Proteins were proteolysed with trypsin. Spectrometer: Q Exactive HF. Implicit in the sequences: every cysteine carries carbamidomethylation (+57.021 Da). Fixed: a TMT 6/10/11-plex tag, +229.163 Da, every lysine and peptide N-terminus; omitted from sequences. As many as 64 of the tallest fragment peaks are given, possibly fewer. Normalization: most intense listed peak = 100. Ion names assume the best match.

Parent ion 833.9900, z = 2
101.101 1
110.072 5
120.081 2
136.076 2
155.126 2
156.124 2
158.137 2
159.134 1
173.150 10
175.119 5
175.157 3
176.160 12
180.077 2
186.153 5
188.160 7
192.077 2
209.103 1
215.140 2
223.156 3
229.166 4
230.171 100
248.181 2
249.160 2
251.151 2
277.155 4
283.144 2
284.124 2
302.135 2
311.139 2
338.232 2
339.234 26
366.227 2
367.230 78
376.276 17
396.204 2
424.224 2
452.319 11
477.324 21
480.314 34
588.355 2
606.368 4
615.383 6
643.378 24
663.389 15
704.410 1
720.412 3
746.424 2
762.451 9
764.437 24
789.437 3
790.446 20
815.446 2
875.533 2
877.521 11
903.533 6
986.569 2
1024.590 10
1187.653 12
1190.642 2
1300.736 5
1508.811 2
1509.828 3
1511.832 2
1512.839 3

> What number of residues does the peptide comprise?
Residues: 10.

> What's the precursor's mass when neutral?
Taking the proton mass 1.00728 off the m/z and then multiplying by 2 gives 1665.965 Da.

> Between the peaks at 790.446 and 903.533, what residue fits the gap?
The distance between the peaks is 113.087, which fits the residue mass of leucine or isoleucine (L/I), 113.084.

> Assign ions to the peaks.
376.28 = y1+ +K; 477.32 = y2+ +T; 606.37 = y3+ +E; 663.39 = y4+ +G; 764.44 = y5+ +T; 877.52 = y6+ +I; 1024.59 = y7+ +F; 1187.65 = y8+ +Y; 1300.74 = y9+ +I; 367.23 = b1+ +H; 480.31 = b2+ +I; 643.38 = b3+ +Y; 790.45 = b4+ +F; 903.53 = b5+ +I; 1190.64 = b8+ +TGE; 588.36 = y3-H2O+; 746.42 = y5-H2O+; 986.57 = b6-H2O+; 339.23 = a1+; 452.32 = a2+; 615.38 = a3+; 762.45 = a4+; 875.53 = a5+; 215.14 = IT internal; 249.16 = IY-CO internal; 277.16 = IY internal; 283.14 = YF-CO internal; 311.14 = YF internal; 424.22 = IYF internal; 110.07 = immonium H; 120.08 = immonium F; 136.08 = immonium Y; 230.17 = tag ion

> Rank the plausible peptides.
HIYFITGETK
Certainty: 90%

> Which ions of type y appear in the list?
y1, y2, y3, y4, y5, y6, y7, y8 and y9.

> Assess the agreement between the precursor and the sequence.
Error in ppm: +9.5 (calculated m/z 833.9821).

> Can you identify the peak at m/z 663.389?
The peak at m/z 663.389 is the ion y4+, which here means the last 4 residues (GETK), charge 1+.

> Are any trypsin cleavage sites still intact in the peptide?
There are none.